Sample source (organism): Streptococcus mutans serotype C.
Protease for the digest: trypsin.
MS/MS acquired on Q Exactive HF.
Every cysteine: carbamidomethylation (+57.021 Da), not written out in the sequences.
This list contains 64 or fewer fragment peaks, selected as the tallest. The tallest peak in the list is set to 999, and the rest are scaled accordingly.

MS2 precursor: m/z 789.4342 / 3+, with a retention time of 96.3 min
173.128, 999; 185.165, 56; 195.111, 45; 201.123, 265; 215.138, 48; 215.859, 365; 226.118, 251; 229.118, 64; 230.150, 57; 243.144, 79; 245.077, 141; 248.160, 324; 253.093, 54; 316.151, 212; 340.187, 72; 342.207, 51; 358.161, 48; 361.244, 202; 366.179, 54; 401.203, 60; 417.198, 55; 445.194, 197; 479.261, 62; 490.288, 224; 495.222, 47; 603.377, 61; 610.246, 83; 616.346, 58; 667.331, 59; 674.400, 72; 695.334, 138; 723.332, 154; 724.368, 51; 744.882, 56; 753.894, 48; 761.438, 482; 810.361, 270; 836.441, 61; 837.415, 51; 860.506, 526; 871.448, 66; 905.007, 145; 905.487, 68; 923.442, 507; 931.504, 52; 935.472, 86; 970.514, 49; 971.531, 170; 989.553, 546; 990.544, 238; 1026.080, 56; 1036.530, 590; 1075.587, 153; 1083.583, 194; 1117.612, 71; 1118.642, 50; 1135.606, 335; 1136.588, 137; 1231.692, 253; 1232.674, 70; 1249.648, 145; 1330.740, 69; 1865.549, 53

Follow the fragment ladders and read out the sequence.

The neutral mass of the precursor (m/z 789.4342, 3+) is 2365.281 Da.

The y ladder begins at 19.018 (water plus a proton) and is read from the C-terminus:
y2 248.160: +229.142 = a mass that would fit K + T
y3 361.244: +113.084 = L/I
y4 490.288: +129.044 = E
y5 603.377: +113.089 = L/I
y6 674.400: +71.023 = A
y7 761.438: +87.038 = S
y8 860.506: +99.068 = V
y9 989.553: +129.047 = E
y11 1231.692: +242.139 = a mass that would fit E + L/I, or K + N
From the last y ion to the whole peptide (MH+): 1134.60 = a gap of unknown composition

The b series goes from the N-terminus, and its starting value is a proton (1.007):
b2 201.123: +200.116 = a mass that would fit L/I + S, or T + V
b3 316.151: +115.028 = D
b4 445.194: +129.043 = E
b6 695.334: +250.140 = a mass that would fit H + L/I
b7 810.361: +115.027 = D
b8 923.442: +113.081 = L/I
b9 1036.530: +113.088 = L/I
b10 1135.606: +99.076 = V
b11 1249.648: +114.042 = N

From b 1249.648, y 989.553 and the neutral mass: 128.09 = K

Sequence with mass gaps: (200.116 Da)DE(250.140 Da)DLLVNKEVSALEL(229.142 Da). Read L as L or I.

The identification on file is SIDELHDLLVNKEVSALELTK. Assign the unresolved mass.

200.116: SI, 200.116 by calculation
250.140: LH, 250.143 by calculation
229.142: TK, 229.143 by calculation
The peptide's calculated mass is 2365.274 Da.

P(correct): 99%
Identified fragments: a(2) (173.128) | b(2) (201.123) | int(LT) (215.138) | int(ID) (229.118) | y(2)-18 (230.150) | int(NK) (243.144) | int(DE) (245.077) | y(2) (248.160) | int(HD) (253.093) | b(3) (316.151) | int(IDE) (358.161) | y(3) (361.244) | int(LHD) (366.179) | int(SALE) (401.203) | a(4) (417.198) | b(4) (445.194) | int(LHDL) (479.261) | y(4) (490.288) | int(DELH) (495.222) | y(5) (603.377) | y(11)^2 (616.346) | y(6) (674.400) | b(6) (695.334) | b(13)-18^2 (744.882) | b(13)^2 (753.894) | y(7) (761.438) | b(7) (810.361) | y(8) (860.506) | y(16)^2 (905.007) | b(8) (923.442) | y(9)-18 (971.531) | y(9) (989.553) | y(18)^2 (1026.080) | b(9) (1036.530) | y(19)^2 (1083.583) | b(10) (1135.606) | y(11) (1231.692) | b(11) (1249.648) | y(12) (1330.740)